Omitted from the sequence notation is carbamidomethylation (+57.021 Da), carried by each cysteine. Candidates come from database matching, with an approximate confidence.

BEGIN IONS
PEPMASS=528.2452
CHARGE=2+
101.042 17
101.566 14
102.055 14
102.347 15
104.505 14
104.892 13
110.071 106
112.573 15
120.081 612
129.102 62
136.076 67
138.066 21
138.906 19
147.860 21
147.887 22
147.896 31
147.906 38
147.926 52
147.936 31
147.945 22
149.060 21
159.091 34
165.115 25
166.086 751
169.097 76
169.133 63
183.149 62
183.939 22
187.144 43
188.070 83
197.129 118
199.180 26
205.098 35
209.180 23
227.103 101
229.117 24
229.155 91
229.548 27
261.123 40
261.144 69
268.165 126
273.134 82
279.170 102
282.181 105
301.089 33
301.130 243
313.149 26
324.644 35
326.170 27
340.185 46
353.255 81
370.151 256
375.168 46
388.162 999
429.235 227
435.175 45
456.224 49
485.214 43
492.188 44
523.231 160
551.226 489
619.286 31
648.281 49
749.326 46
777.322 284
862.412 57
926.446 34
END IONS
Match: SYHYPELF 95%
PTMs: none; Formula: C52H66N10O14; Calculated monoisotopic mass: 1054.4760 Da; Matched intensity: 67%; From protein: Nucleolar protein 56 (nol-56, Q21276); Location: 197-204; Taxon: Caenorhabditis elegans; Measured neutral mass: 1054.476 Da
Fragment ions:
102.055,imm E
110.071,imm H
120.081,imm F
136.076,imm Y
166.086,y(1)
227.103,internal PE
261.123,internal YP
273.134,internal YH-CO
279.170,y(2)
301.130,internal YH
324.644,b(5)++
340.185,internal PEL
370.151,b(3)-H2O
388.162,b(3)
523.231,a(4)
551.226,b(4)
648.281,b(5)
749.326,a(6)
777.322,b(6)

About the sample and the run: Organism of origin: Caenorhabditis elegans. The sample: strain: syp-4::ha(ie29); gfp::cosa-1(meIs8); genotype: HA-tagged SYP-4, GFP-tagged COSA-1; material: meiotic nuclei from germline; time: young adult (48 hours after L1); medium: peptone-enriched nematode growth medium with E. coli OP50; treatment: bait: anti-HA antibody (SYP-4::HA); extract: anti-HA immunoprecipitation, in-gel digestion. Protease: chymotrypsin.